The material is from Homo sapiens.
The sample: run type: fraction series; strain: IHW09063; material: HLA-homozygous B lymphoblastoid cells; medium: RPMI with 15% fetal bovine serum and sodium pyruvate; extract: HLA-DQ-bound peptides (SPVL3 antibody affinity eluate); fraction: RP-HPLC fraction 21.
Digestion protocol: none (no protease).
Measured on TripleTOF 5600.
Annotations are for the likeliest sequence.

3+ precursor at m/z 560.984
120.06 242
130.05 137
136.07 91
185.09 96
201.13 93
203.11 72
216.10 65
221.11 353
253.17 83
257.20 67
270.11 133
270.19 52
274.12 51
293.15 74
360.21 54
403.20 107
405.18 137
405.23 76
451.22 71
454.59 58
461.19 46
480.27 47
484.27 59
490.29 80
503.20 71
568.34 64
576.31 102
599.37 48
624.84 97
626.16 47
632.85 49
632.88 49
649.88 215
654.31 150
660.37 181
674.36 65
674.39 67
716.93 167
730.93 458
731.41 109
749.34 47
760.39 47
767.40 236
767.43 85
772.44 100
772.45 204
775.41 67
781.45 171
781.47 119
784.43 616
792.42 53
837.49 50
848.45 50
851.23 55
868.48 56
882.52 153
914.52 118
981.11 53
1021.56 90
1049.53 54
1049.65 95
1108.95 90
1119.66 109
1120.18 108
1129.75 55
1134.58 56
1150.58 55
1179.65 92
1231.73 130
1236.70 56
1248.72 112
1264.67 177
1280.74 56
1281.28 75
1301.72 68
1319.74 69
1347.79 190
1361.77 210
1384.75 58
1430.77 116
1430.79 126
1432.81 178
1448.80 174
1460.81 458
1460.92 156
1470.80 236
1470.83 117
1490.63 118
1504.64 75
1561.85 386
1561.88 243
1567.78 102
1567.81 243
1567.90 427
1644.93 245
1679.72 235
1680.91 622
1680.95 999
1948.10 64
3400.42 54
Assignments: y1 +T at 120.06 | y2 +T at 221.11 | y8 at 914.52 | y11^2 +LRD at 649.88 | y13 +GD at 1470.80 | y14 +P at 1567.81 | y14^2 at 784.43 | b7 at 767.40 | b10^2 +LRV at 568.34 | b11 +E at 1264.67 | b11^2 at 632.85 | b12 +P at 1361.77 | b13 +V at 1460.81 | b13^2 at 730.93 | b14 +T at 1561.88 | b14^2 at 781.45 | y2-H2O at 203.11 | y11-H2O at 1280.74 | y14-H2O^2 at 775.41 | b14-H2O^2 at 772.44 | a11 at 1236.70 | a13 at 1432.81 | precursor at 1680.95 | internal PGD at 270.11 | internal PGDLRD at 654.31
Best hit: IPGDLRDLRVEPVTT, probability 99%
Modified residues: none
Molecular formula: C73H125N21O24
Calculated mass: 1679.9206 Da
Intensity explained: 42%
Precursor neutral mass: 1679.930 Da
Order taken from the database: G3-D4, L5-D7, L8-V10